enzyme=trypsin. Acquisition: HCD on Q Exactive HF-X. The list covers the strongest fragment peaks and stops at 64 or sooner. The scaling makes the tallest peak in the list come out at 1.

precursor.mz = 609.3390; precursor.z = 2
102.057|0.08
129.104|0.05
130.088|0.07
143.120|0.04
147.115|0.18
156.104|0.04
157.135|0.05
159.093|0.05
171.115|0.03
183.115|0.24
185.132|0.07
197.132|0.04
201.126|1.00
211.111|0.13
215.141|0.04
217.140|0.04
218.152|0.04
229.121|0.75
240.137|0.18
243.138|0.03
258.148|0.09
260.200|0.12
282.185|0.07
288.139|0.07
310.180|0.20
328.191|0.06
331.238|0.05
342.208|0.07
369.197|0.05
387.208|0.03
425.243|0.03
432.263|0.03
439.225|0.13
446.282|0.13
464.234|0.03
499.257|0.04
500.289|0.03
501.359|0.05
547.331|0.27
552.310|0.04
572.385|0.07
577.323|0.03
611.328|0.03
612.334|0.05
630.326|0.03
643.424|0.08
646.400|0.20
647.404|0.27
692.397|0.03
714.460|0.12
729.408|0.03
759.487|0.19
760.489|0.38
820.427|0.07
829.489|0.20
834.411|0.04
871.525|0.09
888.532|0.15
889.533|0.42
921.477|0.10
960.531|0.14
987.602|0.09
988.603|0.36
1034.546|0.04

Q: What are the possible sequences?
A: GSIMDAAAGLLAK
Match confidence: confident, 99%

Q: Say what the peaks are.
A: 129.104 (y1-18), 130.088 (y1-17), 147.115 (y1), 201.126 (y2-17), 218.152 (y2), 240.137 (b3-18), 258.148 (b3), 331.238 (y3), 572.385 (y6), 643.424 (y7), 714.460 (y8), 829.489 (y9), 960.531 (y10)
Further peaks fit a co-eluting peptide: EVVELVTWIK, charge 2, m/z 608.36; its peaks: 229.121 (b2), 260.200 (y2), 328.191 (b3), 446.282 (y3), 547.331 (y4), 646.400 (y5), 759.487 (y6), 888.532 (y7), 987.602 (y8)